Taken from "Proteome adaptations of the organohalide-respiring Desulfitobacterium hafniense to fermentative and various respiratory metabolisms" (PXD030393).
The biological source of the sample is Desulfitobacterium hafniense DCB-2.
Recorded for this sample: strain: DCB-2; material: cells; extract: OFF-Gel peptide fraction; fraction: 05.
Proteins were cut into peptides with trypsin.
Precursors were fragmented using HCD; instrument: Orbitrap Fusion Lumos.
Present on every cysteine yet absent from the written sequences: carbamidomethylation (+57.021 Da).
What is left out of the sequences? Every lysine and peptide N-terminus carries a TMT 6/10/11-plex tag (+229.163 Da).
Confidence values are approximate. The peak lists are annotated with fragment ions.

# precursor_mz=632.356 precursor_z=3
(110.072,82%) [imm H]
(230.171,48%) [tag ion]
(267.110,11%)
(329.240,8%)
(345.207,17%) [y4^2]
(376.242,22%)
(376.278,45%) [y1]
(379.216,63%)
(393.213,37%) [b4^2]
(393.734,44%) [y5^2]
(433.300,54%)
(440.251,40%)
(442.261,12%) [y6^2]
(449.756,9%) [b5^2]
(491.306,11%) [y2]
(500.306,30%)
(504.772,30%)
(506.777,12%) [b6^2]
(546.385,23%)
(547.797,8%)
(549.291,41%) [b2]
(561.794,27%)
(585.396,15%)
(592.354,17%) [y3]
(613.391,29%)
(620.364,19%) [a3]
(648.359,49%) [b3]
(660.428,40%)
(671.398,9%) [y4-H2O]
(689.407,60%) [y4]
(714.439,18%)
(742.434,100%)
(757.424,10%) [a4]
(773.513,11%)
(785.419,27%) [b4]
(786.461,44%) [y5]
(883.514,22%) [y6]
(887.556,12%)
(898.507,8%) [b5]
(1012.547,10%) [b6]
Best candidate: EW[Trp->Kynurenin]VHLNPPPTDK (prob. 90%)
Modified residues: oxidation to kynurenine on W2
Formula: C81[13C]8H137N19[15N]2O24
Bond coverage: 10 of 11
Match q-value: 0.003
Species: Desulfitobacterium hafniense